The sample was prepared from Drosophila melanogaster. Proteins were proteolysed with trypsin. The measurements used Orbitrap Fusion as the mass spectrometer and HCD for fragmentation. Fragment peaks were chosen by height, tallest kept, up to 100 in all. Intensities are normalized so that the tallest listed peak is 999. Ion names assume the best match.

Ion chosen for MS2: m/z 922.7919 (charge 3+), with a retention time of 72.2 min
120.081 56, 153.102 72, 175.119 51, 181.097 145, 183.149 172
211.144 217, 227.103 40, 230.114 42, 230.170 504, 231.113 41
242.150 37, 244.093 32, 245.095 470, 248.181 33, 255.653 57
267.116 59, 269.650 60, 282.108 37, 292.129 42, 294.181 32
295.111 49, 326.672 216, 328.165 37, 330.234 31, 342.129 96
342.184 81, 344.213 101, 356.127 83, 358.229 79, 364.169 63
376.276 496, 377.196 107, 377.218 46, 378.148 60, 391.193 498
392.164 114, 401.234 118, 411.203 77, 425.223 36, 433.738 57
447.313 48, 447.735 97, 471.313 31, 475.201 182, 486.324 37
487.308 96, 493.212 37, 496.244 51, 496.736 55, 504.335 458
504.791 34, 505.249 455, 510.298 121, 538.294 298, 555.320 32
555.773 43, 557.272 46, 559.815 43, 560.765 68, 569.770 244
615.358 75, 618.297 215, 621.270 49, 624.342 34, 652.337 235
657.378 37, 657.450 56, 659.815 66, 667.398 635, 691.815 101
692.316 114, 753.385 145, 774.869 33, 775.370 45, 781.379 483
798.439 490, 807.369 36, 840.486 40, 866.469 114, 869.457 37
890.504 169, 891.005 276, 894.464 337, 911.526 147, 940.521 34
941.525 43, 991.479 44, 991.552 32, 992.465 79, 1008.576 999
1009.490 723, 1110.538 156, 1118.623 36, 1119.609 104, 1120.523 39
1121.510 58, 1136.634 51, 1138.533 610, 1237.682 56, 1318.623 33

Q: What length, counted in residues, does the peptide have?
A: Peptide length = 19 residues.

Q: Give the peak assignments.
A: y1 +K(+229.16) = 376.28, y2 +Q = 504.34, y3 +Y = 667.40, y4 +M = 798.44, y5 +L = 911.53, y6 +P = 1008.58, y6++ = 504.79, y7 +Q = 1136.63, y8 +T = 1237.68, b1 +(+229.16)-N = 344.21, b2 +G = 401.23, b3 +H = 538.29, b3++ = 269.65, b4 +N = 652.34, b4++ = 326.67, b5 +E = 781.38, b5++ = 391.19, b6 +I = 894.46, b6++ = 447.74, b7 +D = 1009.49, b7++ = 505.25, b8 +E = 1138.53, b8++ = 569.77, b9++ +P = 618.30, b10++ +M(+15.99) = 691.82, y2-H2O = 486.32, y2-NH3 = 487.31, y6-NH3 = 991.55, y7-NH3 = 1119.61, b7-H2O = 991.48, b7-NH3 = 992.47, b7-H2O++ = 496.24, b7-NH3++ = 496.74, b8-H2O = 1120.52, b8-NH3 = 1121.51, b8-H2O++ = 560.77, b10-CH4SO = 1318.62, a3 = 510.30, a4 = 624.34, a5 = 753.39, a6 = 866.47, a8 = 1110.54, int. PL-CO = 183.15, int. PL = 211.14, int. EP = 227.10, int. TQ = 230.11, int. NE = 244.09, int. PM(+15.99) = 245.10, int. M(+15.99)F-CO = 267.12, int. YQ = 292.13, int. M(+15.99)F = 295.11, int. DEP = 342.13, int. PLM = 342.18, int. PM(+15.99)F = 392.16, int. PM(+15.99)FT = 493.21, int. PM(+15.99)FTQ = 621.27, immonium F = 120.08, tag ion = 230.17, b10++ M+1 = 692.32

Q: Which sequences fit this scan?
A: (+229.16)-NGHNEIDEPM(+15.99)FTQPLMYQK(+229.16) (99%)

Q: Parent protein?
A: 2-oxoglutarate dehydrogenase, mitochondrial (Ogdh1, A8JNU6), residues 505 to 523.

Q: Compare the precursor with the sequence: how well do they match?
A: Referenced to the computed m/z of 922.7926, the error is -0.7 ppm.

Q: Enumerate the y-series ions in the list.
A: y1, y2, y3, y4, y5, y6, y7 and y8.

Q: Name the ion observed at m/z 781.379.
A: m/z 781.379 corresponds to b5, i.e. the first 5 residues (NGHNE), charge 1+.